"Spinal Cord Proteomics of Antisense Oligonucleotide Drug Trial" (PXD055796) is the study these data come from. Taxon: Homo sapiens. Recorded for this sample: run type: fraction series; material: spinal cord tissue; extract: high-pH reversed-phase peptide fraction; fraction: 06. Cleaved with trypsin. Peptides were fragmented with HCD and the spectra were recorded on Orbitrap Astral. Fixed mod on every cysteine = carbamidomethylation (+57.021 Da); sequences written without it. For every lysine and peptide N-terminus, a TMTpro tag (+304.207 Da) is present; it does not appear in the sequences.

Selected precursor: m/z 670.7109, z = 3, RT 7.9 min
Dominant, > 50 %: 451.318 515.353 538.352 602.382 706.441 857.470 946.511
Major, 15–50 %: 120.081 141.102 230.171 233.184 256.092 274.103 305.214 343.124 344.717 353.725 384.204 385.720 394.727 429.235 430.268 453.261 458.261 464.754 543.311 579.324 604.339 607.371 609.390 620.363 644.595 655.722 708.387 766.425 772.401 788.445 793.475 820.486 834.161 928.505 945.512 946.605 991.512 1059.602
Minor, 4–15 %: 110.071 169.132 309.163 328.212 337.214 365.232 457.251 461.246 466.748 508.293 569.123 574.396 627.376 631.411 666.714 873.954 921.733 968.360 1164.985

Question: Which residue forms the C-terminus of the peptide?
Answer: Lysine [K].

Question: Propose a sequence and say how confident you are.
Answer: PISADSAIMNPASK - very strong

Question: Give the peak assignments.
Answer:
int. SAD-H2O: 256.09
int. SAD: 274.10
whole tag: 305.21
y4-H2O++: 344.72
y4++: 353.73
y1+: 451.32
b2+: 515.35
y2+: 538.35
a3+: 574.40
b3+: 602.38
y3+: 609.39
y4+: 706.44
b5+: 788.45
y5+: 820.49
b6-H2O+: 857.47
b7-H2O+: 928.51
b7+: 946.51
b8+: 1059.60

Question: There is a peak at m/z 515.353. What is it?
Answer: The m/z 515.353 peak is b2+, meaning the first 2 residues (PI), charge 1+.

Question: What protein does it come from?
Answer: Clathrin heavy chain 1 (CLTC, Q00610), residues 65 to 78.